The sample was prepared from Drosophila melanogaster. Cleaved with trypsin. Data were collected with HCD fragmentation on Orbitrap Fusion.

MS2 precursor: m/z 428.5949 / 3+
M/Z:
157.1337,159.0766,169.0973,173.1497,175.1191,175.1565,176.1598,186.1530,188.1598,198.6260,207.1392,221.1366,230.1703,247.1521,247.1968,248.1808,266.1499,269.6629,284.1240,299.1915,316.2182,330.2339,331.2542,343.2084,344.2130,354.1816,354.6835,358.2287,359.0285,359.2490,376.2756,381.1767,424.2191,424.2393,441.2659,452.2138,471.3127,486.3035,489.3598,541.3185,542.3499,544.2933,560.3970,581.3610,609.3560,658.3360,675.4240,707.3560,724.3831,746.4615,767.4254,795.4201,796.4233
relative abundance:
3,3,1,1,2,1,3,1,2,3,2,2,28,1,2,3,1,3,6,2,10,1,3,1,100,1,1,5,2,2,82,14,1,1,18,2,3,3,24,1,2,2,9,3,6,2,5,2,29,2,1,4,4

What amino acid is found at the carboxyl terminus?
The residue is lysine (K).

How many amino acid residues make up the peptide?
8 residues.

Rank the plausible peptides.
* [TMT6plex]-NPPADAIK[TMT6plex] 99%

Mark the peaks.
376.2756 -> y_1 | 489.3598 -> y_2 | 560.3970 -> y_3 | 675.4240 -> y_4 | 746.4615 -> y_5 | 344.2130 -> b_1 | 441.2659 -> b_2 | 609.3560 -> b_4 | 724.3831 -> b_5 | 795.4201 -> b_6 | 359.2490 -> y_1-NH3 | 424.2393 -> b_2-NH3 | 707.3560 -> b_5-NH3 | 316.2182 -> a_1 | 581.3610 -> a_4 | 767.4254 -> a_6 | 169.0973 -> internal-PA | 266.1499 -> internal-PPA | 284.1240 -> internal-PAD | 381.1767 -> internal-PPAD | 452.2138 -> internal-PPADA | 230.1703 -> tag ion | 796.4233 -> b_6 isotope

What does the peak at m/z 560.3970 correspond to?
At m/z 560.3970: y_3, corresponding to the last 3 residues (AIK), charge 1+.